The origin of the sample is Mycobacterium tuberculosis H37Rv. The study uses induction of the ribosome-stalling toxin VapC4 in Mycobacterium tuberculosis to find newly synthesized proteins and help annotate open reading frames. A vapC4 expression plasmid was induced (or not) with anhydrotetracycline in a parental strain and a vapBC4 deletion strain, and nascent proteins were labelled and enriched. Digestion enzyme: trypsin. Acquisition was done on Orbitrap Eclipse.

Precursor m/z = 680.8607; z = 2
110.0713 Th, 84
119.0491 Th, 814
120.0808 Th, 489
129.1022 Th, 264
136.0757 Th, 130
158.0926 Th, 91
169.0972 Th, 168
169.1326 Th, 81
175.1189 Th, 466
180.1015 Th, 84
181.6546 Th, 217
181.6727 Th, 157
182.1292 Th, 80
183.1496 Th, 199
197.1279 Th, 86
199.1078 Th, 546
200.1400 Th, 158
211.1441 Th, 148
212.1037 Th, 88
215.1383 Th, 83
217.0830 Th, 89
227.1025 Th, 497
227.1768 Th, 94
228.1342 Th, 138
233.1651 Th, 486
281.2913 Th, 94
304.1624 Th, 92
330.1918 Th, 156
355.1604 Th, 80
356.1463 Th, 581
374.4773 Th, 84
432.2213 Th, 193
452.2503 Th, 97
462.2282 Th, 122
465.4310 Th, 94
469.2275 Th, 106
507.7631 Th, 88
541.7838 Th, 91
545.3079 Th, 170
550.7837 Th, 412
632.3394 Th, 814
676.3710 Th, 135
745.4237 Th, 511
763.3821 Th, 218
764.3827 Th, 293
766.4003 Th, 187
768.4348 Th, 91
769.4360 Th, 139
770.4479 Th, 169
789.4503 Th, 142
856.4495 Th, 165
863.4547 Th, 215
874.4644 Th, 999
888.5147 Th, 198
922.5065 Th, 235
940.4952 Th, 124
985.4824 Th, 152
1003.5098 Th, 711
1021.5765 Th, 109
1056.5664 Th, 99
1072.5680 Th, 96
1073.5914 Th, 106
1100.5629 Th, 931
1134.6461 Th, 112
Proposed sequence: FIPEEISIQER, confident
Calculated mass: 1359.7034 Da; Bond coverage: 9 of 10; Source protein: Cytochrome bc1 complex Rieske iron-sulfur subunit (qcrA, P9WH23); Residues whose order the peaks leave open: F1-I2
Assignments: 120.0808 -> immonium F | 158.0926 -> y1-17 | 175.1189 -> y1 | 183.1496 -> internal IP-28 | 199.1078 -> internal PE-28 | 211.1441 -> internal IP | 227.1025 -> internal PE | 233.1651 -> a2 | 304.1624 -> y2 | 356.1463 -> internal PEE | 432.2213 -> y3 | 469.2275 -> internal IPEE | 541.7838 -> y9-18^2 | 545.3079 -> y4 | 550.7837 -> y9^2 | 632.3394 -> y5 | 745.4237 -> y6 | 856.4495 -> y7-18 | 874.4644 -> y7 | 1003.5098 -> y8 | 1100.5629 -> y9